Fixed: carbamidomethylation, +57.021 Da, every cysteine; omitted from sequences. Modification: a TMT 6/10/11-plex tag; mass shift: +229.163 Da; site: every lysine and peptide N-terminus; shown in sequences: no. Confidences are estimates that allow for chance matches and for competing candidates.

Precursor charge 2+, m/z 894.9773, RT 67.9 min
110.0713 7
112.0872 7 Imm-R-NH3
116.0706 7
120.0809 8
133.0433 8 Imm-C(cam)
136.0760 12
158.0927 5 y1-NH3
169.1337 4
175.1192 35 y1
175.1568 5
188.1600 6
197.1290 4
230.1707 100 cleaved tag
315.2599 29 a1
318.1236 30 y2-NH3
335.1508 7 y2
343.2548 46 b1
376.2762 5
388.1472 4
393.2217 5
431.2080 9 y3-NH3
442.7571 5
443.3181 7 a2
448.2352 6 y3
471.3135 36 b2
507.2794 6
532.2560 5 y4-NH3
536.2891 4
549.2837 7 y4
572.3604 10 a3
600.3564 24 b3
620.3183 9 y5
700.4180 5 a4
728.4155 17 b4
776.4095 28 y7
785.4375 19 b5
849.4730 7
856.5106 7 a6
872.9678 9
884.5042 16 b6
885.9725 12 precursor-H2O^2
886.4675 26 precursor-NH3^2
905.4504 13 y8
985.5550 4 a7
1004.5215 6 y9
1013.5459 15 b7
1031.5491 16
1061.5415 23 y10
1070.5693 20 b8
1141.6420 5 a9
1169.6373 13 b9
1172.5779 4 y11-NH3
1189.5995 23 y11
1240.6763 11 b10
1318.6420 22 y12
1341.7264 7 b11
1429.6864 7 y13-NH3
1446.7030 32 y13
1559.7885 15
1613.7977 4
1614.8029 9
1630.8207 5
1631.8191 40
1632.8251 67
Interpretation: LQEQGVEGVATLCR (99%)
Modifications: only the fixed ones | Formula: C72[13C]4H130N21[15N]O25S | Precursor error: -0.1 ppm | Explained intensity: 74% | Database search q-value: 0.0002 | Neutral mass: 1787.940 Da

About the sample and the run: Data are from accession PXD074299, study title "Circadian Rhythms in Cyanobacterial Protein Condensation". Taxon: Synechococcus elongatus PCC 7942 = FACHB-805. Pellet and supernatant proteins chloroform-methanol extracted, trypsin digested, TMT labelled and fractionated; nano C18 Reprosil column, 180 min ACN gradient, Orbitrap Fusion Lumos DDA top20 HCD. Experimental condition: strain: PCC 7942; time: dawn; extract: soluble supernatant fraction. The enzyme used for digestion was trypsin. MS2 spectra: HCD, acquired on Orbitrap Fusion Lumos.